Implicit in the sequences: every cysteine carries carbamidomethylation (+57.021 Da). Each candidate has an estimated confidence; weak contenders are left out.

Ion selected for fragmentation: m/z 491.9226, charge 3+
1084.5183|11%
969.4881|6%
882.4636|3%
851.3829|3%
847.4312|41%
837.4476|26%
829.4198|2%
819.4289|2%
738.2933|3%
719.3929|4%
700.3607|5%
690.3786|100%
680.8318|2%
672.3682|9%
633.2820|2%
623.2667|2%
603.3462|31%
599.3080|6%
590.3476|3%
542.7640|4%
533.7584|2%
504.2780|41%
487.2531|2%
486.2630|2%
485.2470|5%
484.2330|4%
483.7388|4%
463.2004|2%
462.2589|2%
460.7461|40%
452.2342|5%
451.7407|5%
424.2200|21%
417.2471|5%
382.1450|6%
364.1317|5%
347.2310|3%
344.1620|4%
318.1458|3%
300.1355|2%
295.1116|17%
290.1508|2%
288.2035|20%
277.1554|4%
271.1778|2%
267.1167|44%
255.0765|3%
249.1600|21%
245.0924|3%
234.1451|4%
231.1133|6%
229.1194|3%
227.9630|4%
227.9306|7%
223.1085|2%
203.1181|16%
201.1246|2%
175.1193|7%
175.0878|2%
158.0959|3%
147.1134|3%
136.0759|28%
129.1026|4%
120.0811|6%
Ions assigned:
| m/z | ion |
|---|---|
| 147.1134 | y1 +K |
| 234.1451 | y2 +S |
| 347.2310 | y3 +I |
| 462.2589 | y4 +D |
| 590.3476 | y5 +K |
| 719.3929 | y6 +E |
| 882.4636 | y7 +Y |
| 969.4881 | y8 +S |
| 485.2470 | y8++ |
| 1084.5183 | y9 +D |
| 542.7640 | y9++ |
| 599.3080 | y10++ +I |
| 680.8318 | y11++ +Y |
| 277.1554 | b2 +LY |
| 129.1026 | y1-H2O |
| 533.7584 | y9-H2O++ |
| 487.2531 | b4-H2O |
| 249.1600 | a2 |
| 136.0759 | imm(Y) |
Suggested sequence: LYIDSYEKDISK
How sure: 99%
Close rivals: -
Mods: none; Backbone bonds with an ion: 11 of 11; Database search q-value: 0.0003
Further peaks fit a co-eluting peptide: M(+15.99)FSVSELR (2+, m/z 492.75): y1 175.1193, y2 288.2035, b2 295.1116, b3 382.1450, y3 417.2471, y4 504.2780, y5 603.3462, y6 690.3786, y7 837.4476

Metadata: Species listed for the study: Mus musculus and Heterocephalus glaber. Digestion was done with trypsin. Fragmentation was carried out by HCD, with Orbitrap Exploris 480 as the instrument.